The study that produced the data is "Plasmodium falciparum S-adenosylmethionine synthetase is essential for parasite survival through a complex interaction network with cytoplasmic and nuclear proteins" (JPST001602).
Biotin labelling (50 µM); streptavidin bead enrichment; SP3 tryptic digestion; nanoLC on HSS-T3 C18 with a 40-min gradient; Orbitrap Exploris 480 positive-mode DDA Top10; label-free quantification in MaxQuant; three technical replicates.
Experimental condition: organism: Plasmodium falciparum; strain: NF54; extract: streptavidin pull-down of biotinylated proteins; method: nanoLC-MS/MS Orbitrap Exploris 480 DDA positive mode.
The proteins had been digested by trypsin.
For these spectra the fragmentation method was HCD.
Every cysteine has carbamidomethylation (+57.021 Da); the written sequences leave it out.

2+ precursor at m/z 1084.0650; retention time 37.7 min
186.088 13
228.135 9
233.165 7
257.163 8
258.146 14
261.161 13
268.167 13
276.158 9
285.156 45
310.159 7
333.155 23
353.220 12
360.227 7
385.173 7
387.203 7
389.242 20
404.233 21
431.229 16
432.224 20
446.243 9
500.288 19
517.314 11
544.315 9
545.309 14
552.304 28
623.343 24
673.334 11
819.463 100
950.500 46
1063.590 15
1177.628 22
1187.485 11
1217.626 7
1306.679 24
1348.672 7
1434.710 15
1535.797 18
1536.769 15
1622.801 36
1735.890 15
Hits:
#1 VGQFLSTQENIMPVAYIEK - 0.99
Chemical formula: C98H155N23O30S | Bonds covered: 14 of 18 | Measured neutral mass: 2166.115 Da | Order not fixed by the main ion series: V1-Q3, P13-V14, E18-K19
Ion assignments: internal-GQ at 186.088, internal-NI at 228.135, internal-FL-CO at 233.165, a3 at 257.163, y2-H2O at 258.146, internal-FL at 261.161, internal-PVA at 268.167, y2 at 276.158, b3 at 285.156, internal-GQF at 333.155, y3 at 389.242, a4 at 404.233, internal-PVAY at 431.229, b4 at 432.224, internal-GQFL at 446.243, a5 at 517.314, internal-PVAYI at 544.315, b5 at 545.309, y4 at 552.304, y5 at 623.343, y7 at 819.463, y8 at 950.500, y9 at 1063.590, y10 at 1177.628, b11 at 1217.626, y11 at 1306.679, b12 at 1348.672, y12 at 1434.710, y13 at 1535.797, y14 at 1622.801, y15 at 1735.890